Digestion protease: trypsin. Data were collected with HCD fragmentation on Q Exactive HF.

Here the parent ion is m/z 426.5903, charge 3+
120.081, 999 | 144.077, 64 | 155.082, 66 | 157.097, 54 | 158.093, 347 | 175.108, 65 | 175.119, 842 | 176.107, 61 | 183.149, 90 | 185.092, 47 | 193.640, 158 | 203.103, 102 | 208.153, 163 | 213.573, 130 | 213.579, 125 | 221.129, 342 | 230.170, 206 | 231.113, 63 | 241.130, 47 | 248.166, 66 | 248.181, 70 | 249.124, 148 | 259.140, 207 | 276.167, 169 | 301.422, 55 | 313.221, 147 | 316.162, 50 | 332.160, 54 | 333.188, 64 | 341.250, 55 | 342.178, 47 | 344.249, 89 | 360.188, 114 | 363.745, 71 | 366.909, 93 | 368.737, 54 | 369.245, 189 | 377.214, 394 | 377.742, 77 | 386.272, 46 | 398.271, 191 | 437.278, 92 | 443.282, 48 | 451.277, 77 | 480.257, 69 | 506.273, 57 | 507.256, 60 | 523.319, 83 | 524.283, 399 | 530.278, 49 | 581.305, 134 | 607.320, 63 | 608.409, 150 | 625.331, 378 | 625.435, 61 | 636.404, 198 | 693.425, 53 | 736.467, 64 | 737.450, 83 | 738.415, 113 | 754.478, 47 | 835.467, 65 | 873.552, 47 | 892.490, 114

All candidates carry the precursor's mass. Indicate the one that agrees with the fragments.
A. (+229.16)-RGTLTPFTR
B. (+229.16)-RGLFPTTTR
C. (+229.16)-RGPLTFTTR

C, (+229.16)-RGPLTFTTR.

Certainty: 99%
Fragment assignments:
- 175.119: y1
- 276.167: y2
- 377.214: y3
- 524.283: y4
- 625.331: y5
- 738.415: y6
- 835.467: y7
- 892.490: y8
- 386.272: b1
- 193.640: b1²⁺
- 754.478: b5
- 377.742: b5²⁺
- 451.277: b6²⁺
- 158.093: y1-NH3
- 259.140: y2-NH3
- 360.188: y3-NH3
- 506.273: y4-H2O
- 507.256: y4-NH3
- 607.320: y5-H2O
- 523.319: b3-NH3
- 636.404: b4-NH3
- 736.467: b5-H2O
- 737.450: b5-NH3
- 368.737: b5-H2O²⁺
- 155.082: internal-GP
- 175.108: internal-TT-CO
- 185.092: internal-TT-H2O
- 203.103: internal-TT
- 221.129: internal-TF-CO
- 231.113: internal-TF-H2O
- 249.124: internal-TF
- 120.081: imm. F
- 230.170: tag ion